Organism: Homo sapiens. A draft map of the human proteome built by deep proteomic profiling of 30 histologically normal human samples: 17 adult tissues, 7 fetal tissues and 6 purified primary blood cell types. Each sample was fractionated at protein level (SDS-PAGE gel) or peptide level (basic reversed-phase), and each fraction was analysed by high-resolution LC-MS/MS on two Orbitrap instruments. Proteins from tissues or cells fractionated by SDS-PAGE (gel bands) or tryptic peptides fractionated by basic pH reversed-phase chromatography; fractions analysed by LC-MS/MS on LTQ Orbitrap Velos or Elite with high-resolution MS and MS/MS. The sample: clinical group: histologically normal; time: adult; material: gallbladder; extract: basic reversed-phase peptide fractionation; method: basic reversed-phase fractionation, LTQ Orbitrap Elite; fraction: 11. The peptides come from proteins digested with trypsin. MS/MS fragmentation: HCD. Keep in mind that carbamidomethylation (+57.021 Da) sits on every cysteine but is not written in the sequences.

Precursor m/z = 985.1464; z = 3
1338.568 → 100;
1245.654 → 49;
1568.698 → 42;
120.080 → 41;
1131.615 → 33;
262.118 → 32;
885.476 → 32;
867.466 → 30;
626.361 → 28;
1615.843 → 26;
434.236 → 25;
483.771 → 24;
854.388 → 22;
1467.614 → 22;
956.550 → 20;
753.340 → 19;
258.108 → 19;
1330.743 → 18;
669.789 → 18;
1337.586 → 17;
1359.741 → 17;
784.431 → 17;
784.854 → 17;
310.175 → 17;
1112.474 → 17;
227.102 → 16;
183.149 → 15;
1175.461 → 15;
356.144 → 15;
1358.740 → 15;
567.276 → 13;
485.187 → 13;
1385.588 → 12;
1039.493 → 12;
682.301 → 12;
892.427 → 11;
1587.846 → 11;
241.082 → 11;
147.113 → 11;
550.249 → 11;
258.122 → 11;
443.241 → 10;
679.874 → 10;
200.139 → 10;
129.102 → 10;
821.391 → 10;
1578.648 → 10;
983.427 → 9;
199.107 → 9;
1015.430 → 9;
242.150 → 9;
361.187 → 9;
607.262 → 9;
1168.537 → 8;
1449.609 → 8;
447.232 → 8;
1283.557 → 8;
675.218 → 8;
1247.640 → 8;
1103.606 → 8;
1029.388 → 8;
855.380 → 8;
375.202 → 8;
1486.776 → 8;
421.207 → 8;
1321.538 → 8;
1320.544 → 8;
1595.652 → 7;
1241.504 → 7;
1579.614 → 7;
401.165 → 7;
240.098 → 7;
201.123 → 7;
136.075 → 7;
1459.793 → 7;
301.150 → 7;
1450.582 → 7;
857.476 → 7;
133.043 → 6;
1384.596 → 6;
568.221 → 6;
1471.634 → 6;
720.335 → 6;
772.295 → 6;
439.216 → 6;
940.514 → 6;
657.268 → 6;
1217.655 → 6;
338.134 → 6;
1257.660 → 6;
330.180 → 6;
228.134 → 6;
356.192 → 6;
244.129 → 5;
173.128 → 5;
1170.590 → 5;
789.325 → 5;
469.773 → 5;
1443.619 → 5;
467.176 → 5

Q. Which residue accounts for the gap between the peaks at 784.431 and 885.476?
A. The spacing of 101.045 matches threonine (T), whose residue mass is 101.048.

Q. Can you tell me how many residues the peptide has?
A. 26 residues long.

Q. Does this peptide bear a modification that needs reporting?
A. Yep: deamidation on N22.

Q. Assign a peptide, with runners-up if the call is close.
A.
1) RLLGADSATVFNIQEPEEETAN[Deamidated]QEYK	fairly confident

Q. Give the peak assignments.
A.
  120.080 immonium F
  129.102 y1-H2O+
  136.075 immonium Y
  147.113 y1+
  173.128 internal-TV-CO
  199.107 internal-EP-CO
  200.139 internal-NI-CO
  201.123 internal-TV
  227.102 internal-EP
  228.134 internal-NI
  240.098 internal-QE-H2O
  242.150 internal-IQ
  258.108 internal-QE
  262.118 internal-FN
  310.175 y2+
  338.134 internal-EPE-H2O
  356.144 internal-EPE
  356.192 internal-NIQ
  361.187 internal-VFN
  375.202 internal-FNI
  421.207 y3-H2O+
  434.236 b9-H2O++
  439.216 y3+
  443.241 b9++
  483.771 b10-H2O++
  485.187 internal-EPEE
  550.249 y4-NH3+
  567.276 y4+
  626.361 b6+
  657.268 internal-PEEETA
  669.789 y11++
  679.874 b13++
  682.301 y5+
  753.340 y6+
  784.431 b8+
  789.325 y13-H2O++
  854.388 y7+
  867.466 b9-H2O+
  885.476 b9+
  983.427 y8+
  1112.474 y9+
  1131.615 b11+
  1217.655 a12+
  1241.504 y10+
  1245.654 b12+
  1320.544 y11-H2O+
  1321.538 y11-NH3+
  1330.743 a13+
  1338.568 y11+
  1358.740 b13+
  1359.741 b13+ iso1
  1449.609 y12-H2O+
  1450.582 y12-NH3+
  1467.614 y12+
  1578.648 y13-NH3+
  1587.846 a15+
  1595.652 y13+
  1615.843 b15+

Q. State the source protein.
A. Palladin (PALLD, Q8WX93), residues 935 to 960.

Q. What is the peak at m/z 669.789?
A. Peak at m/z 669.789, assigned y11++: the last 11 residues (PEEETANQEYK), charge 2+.

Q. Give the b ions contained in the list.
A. b6, b8, b9, b11, b12, b13 and b15.